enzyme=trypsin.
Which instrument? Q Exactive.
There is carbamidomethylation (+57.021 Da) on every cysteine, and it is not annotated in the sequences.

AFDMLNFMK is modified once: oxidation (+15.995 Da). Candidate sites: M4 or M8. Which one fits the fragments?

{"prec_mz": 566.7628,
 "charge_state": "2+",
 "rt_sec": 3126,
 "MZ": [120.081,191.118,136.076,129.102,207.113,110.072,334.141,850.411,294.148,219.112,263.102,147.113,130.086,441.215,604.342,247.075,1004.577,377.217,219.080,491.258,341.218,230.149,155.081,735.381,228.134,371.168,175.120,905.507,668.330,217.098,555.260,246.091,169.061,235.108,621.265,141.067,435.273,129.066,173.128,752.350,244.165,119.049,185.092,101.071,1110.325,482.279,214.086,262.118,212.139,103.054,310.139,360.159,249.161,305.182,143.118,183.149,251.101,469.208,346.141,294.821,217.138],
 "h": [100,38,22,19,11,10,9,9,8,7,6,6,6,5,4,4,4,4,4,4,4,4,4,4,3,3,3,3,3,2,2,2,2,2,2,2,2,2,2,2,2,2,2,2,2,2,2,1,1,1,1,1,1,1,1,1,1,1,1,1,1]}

Take y2 at 294.148, y3 at 441.215 and y5 at 668.330: this evidence fits M8 and not M4. The modification lies on M8, hence AFDMLNFM(ox)K.

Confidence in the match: 99%
Interpreted peaks:
120.08 imm(F)
191.12 a2
129.10 y1-18
334.14 b3
850.41 y7-64
294.15 y2
219.11 b2
263.10 int. FD
147.11 y1
130.09 y1-17
441.22 y3
604.34 y5-64
247.08 int. DM
377.22 y3-64
219.08 int. DM-28
491.26 y4-64
230.15 y2-64
735.38 y6-64
228.13 int. LN
668.33 y5
555.26 y4
235.11 int. FD-28
262.12 int. NF
360.16 int. DML